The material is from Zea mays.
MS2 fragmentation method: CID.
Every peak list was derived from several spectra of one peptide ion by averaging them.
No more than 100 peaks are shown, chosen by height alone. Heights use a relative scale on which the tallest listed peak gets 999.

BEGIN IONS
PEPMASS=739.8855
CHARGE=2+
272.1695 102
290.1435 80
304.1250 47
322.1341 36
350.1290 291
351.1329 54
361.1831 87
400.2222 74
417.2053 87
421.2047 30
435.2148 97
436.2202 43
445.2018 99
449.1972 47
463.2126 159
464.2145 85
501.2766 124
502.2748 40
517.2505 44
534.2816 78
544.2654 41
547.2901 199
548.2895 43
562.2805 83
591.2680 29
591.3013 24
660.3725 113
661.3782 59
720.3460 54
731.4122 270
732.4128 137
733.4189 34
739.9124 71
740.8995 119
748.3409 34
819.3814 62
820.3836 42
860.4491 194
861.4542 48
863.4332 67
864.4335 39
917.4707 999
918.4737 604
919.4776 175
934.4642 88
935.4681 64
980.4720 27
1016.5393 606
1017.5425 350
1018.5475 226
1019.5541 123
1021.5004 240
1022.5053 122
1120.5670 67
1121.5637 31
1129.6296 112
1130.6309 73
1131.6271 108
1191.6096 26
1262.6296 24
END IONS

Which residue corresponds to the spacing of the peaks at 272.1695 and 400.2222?
The residue matching the gap of 128.0527 is glutamine (Q), residue mass 128.0586.

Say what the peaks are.
272.17 y2
322.13 a3
350.13 b3
351.13 b3 13C
400.22 y3
435.21 a4
436.22 a4 13C
445.20 b4-H2O
463.21 b4
464.21 b4 13C
534.28 a5
544.27 b5-H2O
547.29 y4
548.29 y4 13C
562.28 b5
660.37 y5
661.38 y5 13C
720.35 a7
731.41 y6
732.41 y6 13C
733.42 y6 13C2
748.34 b7
819.38 b8
820.38 b8 13C
860.45 y7
861.45 y7 13C
917.47 y8
918.47 y8 13C
919.48 y8 13C2
1016.54 y9
1017.54 y9 13C
1018.55 y9 13C2
1019.55 y9 13C3
1129.63 y10
1130.63 y10 13C

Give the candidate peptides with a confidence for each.
EGYIVGEALFQPR, confident

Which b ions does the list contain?
b3, b4, b5, b7 and b8.

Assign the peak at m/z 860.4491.
The signal at m/z 860.4491 is annotated y7: the last 7 residues (EALFQPR), charge 1+.

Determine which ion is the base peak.
The signal at m/z 917.4707 corresponds to y8, namely the last 8 residues (GEALFQPR), charge 1+.